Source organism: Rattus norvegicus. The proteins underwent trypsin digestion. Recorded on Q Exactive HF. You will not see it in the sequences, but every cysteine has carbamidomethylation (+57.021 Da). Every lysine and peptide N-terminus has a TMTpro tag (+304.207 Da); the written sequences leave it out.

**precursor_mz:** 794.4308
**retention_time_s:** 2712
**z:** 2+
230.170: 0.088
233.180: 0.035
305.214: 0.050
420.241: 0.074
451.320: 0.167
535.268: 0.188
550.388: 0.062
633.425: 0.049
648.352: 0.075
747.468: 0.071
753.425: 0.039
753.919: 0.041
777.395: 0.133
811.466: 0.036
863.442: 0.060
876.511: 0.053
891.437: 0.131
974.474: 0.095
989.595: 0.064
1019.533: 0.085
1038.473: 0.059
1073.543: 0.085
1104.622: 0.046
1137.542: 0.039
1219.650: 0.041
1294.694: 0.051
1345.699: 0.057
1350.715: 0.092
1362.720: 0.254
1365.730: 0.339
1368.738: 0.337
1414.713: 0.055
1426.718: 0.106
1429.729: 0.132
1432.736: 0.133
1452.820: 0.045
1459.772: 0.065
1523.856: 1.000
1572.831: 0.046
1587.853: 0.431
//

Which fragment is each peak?
  451.320 y1+
  550.388 y2+
  811.466 y4+
  420.241 b1+
  535.268 b2+
  648.352 b3+
  777.395 b4+
  891.437 b5+
  1038.473 b6+
  1137.542 b7+
  633.425 y3-CH4SO+
  747.468 y4-CH4SO+
  876.511 y5-CH4SO+
  989.595 y6-CH4SO+
  1104.622 y7-CH4SO+
  974.474 b6-CH4SO+
  1073.543 b7-CH4SO+
  863.442 a5+
  1587.853 p+
  305.214 cleaved tag

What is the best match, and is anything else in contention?
DDIENM[Oxidation]VK (near certain)

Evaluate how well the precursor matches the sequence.
Against the calculated m/z of 794.4308, the error is 0.0 ppm.

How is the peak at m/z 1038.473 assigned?
Ion b6+ is the peak at m/z 1038.473: the first 6 residues (DDIENM), charge 1+.

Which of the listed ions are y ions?
y1, y2 and y4.

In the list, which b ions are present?
b1, b2, b3, b4, b5, b6 and b7.